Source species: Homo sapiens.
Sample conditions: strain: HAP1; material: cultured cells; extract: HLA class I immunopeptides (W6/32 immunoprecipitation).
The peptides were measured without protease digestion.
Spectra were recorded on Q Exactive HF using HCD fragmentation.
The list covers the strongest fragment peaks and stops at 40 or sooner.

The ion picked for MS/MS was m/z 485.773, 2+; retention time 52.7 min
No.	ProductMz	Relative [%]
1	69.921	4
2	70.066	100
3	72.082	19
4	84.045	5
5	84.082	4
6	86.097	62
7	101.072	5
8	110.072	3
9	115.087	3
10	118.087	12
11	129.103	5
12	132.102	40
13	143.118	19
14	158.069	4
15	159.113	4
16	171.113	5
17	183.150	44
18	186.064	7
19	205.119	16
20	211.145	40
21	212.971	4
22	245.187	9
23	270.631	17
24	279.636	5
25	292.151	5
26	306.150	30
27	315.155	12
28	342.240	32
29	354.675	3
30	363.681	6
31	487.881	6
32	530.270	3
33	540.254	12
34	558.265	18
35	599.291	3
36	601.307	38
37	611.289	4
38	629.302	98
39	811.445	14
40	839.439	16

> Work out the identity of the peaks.
y1+ (132.102) | y2+ (245.187) | y3+ (342.240) | b5+ (558.265) | b5++ (279.636) | b6+ (629.302) | b6++ (315.155) | b7++ (363.681) | b8+ (839.439) | b5-H2O+ (540.254) | b5-H2O++ (270.631) | b6-H2O+ (611.289) | b6-H2O++ (306.150) | b7-H2O++ (354.675) | a5+ (530.270) | a6+ (601.307) | a8+ (811.445) | internal PL-CO (183.150) | internal PL (211.145) | Imm-P (70.066) | Imm-E-H2O (84.045) | Imm-L/I (86.097) | Imm-Q (101.072)

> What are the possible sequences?
REGQSAPLL
Est. probability: 0.99

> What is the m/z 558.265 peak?
m/z 558.265 = b5+; the first 5 residues (REGQS), charge 1+.